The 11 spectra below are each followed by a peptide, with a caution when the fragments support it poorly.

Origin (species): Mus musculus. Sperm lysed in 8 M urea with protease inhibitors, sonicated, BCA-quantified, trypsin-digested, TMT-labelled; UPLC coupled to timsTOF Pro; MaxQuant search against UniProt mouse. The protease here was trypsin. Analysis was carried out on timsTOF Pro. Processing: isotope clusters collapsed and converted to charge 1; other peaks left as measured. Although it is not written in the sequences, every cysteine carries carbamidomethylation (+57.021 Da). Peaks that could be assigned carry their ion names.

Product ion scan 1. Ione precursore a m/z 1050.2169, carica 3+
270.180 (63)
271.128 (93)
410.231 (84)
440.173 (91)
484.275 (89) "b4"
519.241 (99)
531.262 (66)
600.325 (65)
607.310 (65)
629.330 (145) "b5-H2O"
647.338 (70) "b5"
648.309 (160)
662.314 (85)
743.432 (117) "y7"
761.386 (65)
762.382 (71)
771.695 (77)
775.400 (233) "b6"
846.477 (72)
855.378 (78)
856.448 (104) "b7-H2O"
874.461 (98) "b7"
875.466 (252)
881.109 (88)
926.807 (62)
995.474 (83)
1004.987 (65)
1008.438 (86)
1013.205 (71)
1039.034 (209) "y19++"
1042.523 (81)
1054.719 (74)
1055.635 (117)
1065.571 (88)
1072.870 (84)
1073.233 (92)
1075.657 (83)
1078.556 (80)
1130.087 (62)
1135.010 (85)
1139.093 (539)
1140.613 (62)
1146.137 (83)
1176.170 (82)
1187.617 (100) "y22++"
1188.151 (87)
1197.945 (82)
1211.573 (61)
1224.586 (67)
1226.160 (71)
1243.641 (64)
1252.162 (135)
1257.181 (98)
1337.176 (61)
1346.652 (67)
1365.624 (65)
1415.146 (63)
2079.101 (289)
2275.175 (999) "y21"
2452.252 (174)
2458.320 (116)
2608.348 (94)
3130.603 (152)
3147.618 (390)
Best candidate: LIEQYQVPTPPEDFAVFATMKPSITAVR (confidence 0.60)

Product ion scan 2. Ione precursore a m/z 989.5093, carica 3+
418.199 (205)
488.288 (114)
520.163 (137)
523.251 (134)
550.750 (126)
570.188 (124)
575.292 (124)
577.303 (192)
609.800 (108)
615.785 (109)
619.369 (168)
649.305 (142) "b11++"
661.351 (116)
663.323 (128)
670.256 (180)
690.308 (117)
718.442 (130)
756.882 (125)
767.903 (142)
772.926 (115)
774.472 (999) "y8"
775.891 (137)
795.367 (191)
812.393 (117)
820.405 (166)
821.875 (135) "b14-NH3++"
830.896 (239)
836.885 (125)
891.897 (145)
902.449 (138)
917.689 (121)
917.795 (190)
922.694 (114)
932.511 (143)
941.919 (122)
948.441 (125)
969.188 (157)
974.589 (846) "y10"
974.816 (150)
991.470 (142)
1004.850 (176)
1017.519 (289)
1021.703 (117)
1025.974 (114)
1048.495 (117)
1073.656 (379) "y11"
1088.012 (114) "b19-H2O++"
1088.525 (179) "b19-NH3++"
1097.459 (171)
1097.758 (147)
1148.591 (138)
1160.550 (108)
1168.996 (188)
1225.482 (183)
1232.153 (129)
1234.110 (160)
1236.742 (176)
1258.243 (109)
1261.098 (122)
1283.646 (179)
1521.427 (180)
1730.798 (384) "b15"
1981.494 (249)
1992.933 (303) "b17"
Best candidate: YLHENLEDSPVQYAAYVTVGGITSVIK (confidence 0.60)

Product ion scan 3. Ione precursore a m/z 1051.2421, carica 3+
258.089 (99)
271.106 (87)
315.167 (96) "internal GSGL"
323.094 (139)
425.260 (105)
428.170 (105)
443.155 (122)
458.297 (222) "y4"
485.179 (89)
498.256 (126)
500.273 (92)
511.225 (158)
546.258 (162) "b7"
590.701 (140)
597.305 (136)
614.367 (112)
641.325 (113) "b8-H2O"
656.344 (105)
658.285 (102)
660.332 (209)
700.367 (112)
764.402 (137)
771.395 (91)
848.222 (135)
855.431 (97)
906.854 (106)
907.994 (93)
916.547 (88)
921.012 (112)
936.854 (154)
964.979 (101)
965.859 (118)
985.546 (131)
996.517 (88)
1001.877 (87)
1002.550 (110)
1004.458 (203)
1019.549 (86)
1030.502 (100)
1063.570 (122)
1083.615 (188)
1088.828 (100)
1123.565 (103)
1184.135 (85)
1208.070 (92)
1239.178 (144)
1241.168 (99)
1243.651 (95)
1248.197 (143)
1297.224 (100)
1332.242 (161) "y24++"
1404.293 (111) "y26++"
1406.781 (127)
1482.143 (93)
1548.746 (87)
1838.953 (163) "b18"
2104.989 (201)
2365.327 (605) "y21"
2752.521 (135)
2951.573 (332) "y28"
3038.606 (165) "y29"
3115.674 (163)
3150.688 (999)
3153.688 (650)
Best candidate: LSGSGSGLQSLTNILHLCSPLTSEKIPTLK (confidence 0.90)
PTMs: only the fixed ones
Elemental formula: C137H235N37O45S
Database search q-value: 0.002
Order not fixed by the main ion series: G3-S4, G5-S6, L8-Q9, S10-C18, S19-I26, P27-K30

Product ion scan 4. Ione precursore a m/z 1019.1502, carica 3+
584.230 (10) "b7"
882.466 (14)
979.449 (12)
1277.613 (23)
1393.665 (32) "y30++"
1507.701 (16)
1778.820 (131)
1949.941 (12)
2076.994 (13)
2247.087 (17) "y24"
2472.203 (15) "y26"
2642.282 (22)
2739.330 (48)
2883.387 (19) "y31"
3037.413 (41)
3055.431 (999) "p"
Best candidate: GDPGEAGPQGDQGREGPVGIPGDSGEAGPIGPK (confidence 0.60)

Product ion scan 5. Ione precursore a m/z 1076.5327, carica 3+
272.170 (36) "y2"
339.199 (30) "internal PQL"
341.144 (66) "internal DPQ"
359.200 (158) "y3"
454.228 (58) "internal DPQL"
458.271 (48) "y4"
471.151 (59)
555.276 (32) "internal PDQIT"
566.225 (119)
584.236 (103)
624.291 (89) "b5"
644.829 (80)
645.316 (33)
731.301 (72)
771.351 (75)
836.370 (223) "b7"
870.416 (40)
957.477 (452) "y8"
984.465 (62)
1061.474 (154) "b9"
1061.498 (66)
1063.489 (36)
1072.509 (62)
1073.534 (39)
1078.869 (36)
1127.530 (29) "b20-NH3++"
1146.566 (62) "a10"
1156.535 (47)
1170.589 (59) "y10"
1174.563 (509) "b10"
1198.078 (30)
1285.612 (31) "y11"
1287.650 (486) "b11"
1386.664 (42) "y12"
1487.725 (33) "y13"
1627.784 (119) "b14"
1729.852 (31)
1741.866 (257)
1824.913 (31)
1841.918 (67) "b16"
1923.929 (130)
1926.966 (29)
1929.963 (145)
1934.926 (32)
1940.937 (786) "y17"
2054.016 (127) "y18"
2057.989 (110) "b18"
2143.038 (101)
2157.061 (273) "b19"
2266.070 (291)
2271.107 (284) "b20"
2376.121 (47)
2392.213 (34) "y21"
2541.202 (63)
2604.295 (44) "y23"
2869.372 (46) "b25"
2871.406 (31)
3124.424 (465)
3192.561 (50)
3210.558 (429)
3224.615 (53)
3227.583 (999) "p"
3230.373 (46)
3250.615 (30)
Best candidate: MQHLNPDPQLIPDQITTDVNPECLVSPR (confidence 0.99)
PTMs: only the fixed ones
Elemental formula: C138H223N39O46S2
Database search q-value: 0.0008
Order not fixed by the main ion series: M1-N5, P6-D7, P8-Q9, P12-Q14, P21-L24, P27-R28

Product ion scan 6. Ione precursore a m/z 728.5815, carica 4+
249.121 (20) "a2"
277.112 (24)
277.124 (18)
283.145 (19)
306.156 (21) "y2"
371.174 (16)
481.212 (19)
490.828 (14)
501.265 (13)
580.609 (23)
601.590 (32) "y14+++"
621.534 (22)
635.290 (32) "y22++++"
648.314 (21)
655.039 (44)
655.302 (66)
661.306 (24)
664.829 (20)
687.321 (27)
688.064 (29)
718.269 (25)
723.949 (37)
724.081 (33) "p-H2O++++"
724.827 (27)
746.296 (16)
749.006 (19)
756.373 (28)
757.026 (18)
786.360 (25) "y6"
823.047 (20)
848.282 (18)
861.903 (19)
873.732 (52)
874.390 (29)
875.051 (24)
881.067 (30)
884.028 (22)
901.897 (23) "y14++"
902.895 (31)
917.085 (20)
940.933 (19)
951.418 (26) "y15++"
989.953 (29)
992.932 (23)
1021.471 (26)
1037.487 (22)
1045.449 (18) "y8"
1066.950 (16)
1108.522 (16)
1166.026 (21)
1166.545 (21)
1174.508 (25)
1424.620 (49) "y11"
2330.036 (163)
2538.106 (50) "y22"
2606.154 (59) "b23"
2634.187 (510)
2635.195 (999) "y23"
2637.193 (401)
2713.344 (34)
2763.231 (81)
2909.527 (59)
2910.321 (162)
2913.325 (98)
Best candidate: FEPGQSHAGVVQYSHNQMQEHVDMR (confidence 0.90)
PTMs: none
Elemental formula: C123H183N39O40S2
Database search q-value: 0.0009
Order not fixed by the main ion series: F1-E2, G4-V10, Q12-S14, H15-Q17, M18-Q19, E20-D23, M24-R25

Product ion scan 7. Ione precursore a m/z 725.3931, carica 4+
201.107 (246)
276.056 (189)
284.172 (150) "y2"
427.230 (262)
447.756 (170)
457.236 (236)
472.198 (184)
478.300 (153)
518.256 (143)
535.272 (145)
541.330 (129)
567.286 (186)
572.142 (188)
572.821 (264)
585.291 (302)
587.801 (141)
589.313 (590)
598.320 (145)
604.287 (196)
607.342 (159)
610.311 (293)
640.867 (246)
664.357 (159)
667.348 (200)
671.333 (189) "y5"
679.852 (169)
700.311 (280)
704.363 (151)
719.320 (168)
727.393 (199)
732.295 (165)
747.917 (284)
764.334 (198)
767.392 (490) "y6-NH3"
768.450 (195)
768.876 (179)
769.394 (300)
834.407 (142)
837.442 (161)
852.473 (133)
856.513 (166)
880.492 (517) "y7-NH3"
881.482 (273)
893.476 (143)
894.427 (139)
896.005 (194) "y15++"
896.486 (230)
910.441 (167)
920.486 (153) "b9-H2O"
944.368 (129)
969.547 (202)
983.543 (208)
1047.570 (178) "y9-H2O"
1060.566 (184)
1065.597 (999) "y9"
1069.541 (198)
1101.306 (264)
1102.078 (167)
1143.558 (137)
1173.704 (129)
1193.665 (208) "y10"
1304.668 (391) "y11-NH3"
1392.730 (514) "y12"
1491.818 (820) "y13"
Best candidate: DIPVVIDADGLWLVAQQPALIHSYHK (confidence 0.90)
PTMs: none
Elemental formula: C135H208N34O37
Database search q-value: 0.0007
Order not fixed by the main ion series: D1-L11, W12-L13, A15-Q16, P18-I21, H22-Y24, H25-K26

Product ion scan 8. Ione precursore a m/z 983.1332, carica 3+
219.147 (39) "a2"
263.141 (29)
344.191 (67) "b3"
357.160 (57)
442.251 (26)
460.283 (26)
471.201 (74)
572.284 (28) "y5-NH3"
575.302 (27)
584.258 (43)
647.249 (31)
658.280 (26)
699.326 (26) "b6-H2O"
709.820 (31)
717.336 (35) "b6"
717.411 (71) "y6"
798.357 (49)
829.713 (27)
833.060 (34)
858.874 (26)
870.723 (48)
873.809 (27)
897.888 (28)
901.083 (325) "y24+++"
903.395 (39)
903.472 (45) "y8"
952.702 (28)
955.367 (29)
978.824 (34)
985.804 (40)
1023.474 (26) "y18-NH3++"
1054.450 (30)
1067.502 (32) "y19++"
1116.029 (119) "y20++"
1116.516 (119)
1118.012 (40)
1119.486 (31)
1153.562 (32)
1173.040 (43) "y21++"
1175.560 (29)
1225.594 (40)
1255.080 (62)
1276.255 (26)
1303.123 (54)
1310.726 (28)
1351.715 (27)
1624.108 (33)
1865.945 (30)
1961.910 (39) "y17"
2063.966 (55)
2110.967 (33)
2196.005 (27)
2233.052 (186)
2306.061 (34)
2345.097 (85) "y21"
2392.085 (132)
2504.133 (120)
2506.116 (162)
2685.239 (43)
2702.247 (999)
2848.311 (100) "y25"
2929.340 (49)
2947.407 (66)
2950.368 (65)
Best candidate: VFPVCNPATGEQVCEVQEADKVDIDK (confidence 0.90)
PTMs: only the fixed ones
Elemental formula: C125H199N33O45S2
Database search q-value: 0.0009
Order not fixed by the main ion series: V4-C5, A8-T9, G10-E18, A19-D20, K21-K26

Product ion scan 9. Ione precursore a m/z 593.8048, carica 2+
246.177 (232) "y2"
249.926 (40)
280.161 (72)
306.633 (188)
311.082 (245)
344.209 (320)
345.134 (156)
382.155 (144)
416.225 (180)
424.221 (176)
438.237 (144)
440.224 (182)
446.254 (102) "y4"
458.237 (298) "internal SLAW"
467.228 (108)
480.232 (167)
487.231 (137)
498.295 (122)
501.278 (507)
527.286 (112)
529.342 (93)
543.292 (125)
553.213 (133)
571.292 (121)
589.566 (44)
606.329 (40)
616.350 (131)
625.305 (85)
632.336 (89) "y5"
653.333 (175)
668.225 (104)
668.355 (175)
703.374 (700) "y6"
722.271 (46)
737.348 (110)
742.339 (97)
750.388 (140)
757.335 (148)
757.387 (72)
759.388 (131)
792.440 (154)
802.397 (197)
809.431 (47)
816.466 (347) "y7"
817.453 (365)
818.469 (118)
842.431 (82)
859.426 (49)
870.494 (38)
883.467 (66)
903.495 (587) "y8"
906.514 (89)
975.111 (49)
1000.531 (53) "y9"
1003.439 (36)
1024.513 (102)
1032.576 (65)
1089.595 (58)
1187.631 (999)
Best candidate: ADPSLAWAEVK (confidence 0.99)
PTMs: none
Elemental formula: C54H83N13O17
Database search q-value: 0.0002
Order not fixed by the main ion series: A1-D2, A8-E9, V10-K11

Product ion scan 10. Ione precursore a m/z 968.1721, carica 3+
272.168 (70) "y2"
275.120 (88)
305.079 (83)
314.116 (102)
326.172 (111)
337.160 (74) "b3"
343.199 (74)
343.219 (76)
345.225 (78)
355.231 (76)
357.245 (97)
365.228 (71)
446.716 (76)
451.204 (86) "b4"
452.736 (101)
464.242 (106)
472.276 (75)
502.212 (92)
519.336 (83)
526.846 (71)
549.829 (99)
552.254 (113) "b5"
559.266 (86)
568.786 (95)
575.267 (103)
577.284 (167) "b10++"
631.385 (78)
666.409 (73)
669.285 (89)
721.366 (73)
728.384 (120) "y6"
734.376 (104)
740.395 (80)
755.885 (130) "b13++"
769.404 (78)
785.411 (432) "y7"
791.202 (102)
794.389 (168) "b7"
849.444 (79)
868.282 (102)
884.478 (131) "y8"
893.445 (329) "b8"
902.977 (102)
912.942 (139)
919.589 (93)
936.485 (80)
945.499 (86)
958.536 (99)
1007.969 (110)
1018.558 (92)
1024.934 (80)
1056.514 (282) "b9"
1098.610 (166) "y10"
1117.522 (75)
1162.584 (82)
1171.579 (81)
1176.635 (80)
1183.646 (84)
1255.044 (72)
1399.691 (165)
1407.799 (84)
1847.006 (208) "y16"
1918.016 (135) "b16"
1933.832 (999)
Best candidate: AHQNTLEVYPPFLFFLTVGGVYHPR (confidence 0.99)
PTMs: none
Elemental formula: C140H200N34O34
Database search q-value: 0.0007
Order not fixed by the main ion series: A1-Q3, L6-E7, P11-L13, G20-H23, P24-R25

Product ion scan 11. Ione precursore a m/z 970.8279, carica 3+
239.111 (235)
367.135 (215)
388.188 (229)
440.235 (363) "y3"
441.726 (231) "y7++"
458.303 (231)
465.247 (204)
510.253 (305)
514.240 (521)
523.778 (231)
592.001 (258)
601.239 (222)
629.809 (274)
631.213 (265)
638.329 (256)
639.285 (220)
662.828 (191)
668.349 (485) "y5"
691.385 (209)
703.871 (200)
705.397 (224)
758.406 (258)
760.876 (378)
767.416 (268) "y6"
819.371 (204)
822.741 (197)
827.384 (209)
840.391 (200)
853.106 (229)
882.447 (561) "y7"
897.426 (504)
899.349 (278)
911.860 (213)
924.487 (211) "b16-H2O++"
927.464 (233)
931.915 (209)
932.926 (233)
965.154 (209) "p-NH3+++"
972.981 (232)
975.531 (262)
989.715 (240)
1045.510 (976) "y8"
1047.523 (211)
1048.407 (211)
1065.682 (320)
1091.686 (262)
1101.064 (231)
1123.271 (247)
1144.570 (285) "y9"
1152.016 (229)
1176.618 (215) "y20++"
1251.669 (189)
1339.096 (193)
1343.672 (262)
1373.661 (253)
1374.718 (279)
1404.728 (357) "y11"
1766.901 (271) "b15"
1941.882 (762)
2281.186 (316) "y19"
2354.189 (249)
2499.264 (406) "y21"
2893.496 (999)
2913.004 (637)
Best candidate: QPWFAGNKVTYVDFLVYDVLDQHR (confidence 0.90)
PTMs: none
Elemental formula: C137H196N34O37
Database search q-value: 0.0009
Order not fixed by the main ion series: Q1-W3, G6-D13, F14-L15, L20-D21, Q22-R24